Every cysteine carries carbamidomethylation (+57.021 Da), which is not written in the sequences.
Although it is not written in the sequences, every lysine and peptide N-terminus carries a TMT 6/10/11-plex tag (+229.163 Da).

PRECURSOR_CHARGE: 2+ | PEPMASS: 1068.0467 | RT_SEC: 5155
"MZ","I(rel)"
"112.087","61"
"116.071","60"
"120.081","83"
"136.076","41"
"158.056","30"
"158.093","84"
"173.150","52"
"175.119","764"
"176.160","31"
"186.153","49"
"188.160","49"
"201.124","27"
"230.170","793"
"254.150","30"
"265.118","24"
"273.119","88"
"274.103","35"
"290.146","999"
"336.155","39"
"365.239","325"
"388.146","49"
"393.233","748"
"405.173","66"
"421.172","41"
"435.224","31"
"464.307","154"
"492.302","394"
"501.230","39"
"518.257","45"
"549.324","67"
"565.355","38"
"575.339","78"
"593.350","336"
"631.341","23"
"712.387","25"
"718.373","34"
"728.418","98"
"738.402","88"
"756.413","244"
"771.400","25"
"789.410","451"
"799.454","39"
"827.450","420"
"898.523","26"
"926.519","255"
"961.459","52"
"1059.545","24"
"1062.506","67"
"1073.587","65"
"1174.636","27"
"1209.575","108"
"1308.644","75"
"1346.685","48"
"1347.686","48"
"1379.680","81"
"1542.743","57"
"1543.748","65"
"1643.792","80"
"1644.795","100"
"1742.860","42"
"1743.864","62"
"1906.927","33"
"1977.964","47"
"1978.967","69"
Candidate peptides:
  YVTYAVFTGDASILDDR [almost certain, 99%]
Modifications: only the fixed ones; Molecular formula: C94[13C]4H148N21[15N]O31; Share of listed intensity explained: 93%; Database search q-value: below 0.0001
Annotated peaks: y_1 = 175.119 | y_2 = 290.146 | y_3 = 405.173 | y_4 = 518.257 | y_5 = 631.341 | y_6 = 718.373 | y_7 = 789.410 | y_9 = 961.459 | y_10 = 1062.506 | y_11 = 1209.575 | y_12 = 1308.644 | y_13 = 1379.680 | y_14 = 1542.743 | y_15 = 1643.792 | y_16 = 1742.860 | b_1 = 393.233 | b_2 = 492.302 | b_3 = 593.350 | b_4 = 756.413 | b_5 = 827.450 | b_6 = 926.519 | b_7 = 1073.587 | b_8 = 1174.636 | b_10 = 1346.685 | y_1-17 = 158.093 | y_2-17 = 273.119 | y_3-17 = 388.146 | y_4-17 = 501.230 | y_7-18 = 771.400 | b_3-18 = 575.339 | b_4-18 = 738.402 | a_1 = 365.239 | a_2 = 464.307 | a_3 = 565.355 | a_4 = 728.418 | a_5 = 799.454 | a_6 = 898.523 | int VT = 201.124 | int TY = 265.118 | int TGD = 274.103 | int TYA = 336.155 | int FTGD = 421.172 | int VTYA = 435.224 | immonium R-17 = 112.087 | immonium F = 120.081 | immonium Y = 136.076 | tag ion = 230.170 | b_10+i = 1347.686 | y_14+i = 1543.748 | y_15+i = 1644.795 | y_16+i = 1743.864

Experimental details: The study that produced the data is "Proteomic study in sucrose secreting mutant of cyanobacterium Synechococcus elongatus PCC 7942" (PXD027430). Species: Synechococcus elongatus PCC 7942 = FACHB-805. Proteomic analysis of a Synechococcus elongatus PCC 7942 strain engineered for inducible sucrose secretion, to see how sucrose export changes the proteome. Samples were TMT-labelled and pooled, so the single run holds several conditions mixed together. Sample details: strain: PCC 7942. Cleaved with trypsin. The mass spectrometer was Q Exactive HF.